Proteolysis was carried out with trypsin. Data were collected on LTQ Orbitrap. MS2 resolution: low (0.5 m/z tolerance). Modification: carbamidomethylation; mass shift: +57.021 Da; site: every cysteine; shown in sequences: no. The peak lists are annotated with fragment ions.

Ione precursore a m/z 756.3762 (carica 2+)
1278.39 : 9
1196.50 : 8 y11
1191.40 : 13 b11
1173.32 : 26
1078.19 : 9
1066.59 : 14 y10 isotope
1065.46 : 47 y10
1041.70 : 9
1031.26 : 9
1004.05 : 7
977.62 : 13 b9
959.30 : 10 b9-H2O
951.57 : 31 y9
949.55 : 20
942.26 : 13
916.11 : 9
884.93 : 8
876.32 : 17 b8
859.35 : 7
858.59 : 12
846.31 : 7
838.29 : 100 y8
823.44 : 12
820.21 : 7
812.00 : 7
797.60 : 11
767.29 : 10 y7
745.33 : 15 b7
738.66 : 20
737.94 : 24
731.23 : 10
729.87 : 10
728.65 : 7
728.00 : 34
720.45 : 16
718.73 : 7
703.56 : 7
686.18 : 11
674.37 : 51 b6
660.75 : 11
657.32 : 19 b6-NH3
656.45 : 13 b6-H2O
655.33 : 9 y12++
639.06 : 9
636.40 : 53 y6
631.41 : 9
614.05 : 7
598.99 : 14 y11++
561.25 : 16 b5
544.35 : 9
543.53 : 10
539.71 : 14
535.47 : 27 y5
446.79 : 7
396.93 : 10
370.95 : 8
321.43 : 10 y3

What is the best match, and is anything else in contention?
* SDLMNIAMTTLSSK, 0.99

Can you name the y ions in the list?
y3, y5, y6, y7, y8, y9, y10, y11 and y12.

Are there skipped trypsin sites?
None present.

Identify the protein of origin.
T-complex protein 1 subunit beta (OsJ_19499, B9FLJ6), residues 151 to 164; number of other genes with the same peptide: 1.

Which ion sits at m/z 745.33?
For m/z 745.33, the assignment is b7: the first 7 residues (SDLMNIA), charge 1+.